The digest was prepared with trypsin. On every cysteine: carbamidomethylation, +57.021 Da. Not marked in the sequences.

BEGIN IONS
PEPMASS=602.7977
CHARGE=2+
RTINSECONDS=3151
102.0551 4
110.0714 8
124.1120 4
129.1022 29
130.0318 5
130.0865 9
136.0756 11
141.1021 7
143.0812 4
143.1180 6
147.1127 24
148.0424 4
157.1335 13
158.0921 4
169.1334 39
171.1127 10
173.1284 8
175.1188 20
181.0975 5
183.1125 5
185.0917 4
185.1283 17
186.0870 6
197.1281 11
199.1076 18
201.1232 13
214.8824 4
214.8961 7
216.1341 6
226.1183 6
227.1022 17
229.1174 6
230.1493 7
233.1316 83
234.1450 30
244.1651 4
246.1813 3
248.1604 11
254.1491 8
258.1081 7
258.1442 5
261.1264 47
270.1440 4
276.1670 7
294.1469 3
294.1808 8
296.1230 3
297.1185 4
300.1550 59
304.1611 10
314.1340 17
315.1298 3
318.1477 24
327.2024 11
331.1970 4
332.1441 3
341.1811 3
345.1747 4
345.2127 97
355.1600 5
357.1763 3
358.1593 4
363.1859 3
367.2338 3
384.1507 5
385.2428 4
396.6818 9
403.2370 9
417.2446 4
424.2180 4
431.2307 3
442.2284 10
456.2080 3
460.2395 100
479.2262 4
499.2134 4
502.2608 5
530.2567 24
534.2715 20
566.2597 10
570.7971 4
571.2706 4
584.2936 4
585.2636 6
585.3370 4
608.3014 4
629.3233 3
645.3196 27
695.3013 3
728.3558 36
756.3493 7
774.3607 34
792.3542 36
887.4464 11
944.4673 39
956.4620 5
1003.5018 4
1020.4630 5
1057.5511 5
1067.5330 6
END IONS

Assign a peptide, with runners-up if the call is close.
LADLPESGQM[Oxidation]K
Certainty: 99%
Other possibilities: none

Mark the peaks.
300.1550 -> b3+ | 792.3542 -> y7+ | 728.3558 -> y7-CH4SO+ | 129.1022 -> y1-H2O+ | 147.1127 -> y1+ | 185.1283 -> b2+ | 157.1335 -> a2+ | 566.2597 -> y5+ | 130.0865 -> y1-NH3+ | 396.6818 -> y7++ | 230.1493 -> y2-CH4SO+ | 502.2608 -> y5-CH4SO+ | 956.4620 -> y9-CH4SO+ | 1020.4630 -> y9+ | 479.2262 -> y4+ | 570.7971 -> precursor-CH4SO++ | 102.0551 -> immonium E | 695.3013 -> y6+ | 294.1469 -> y2+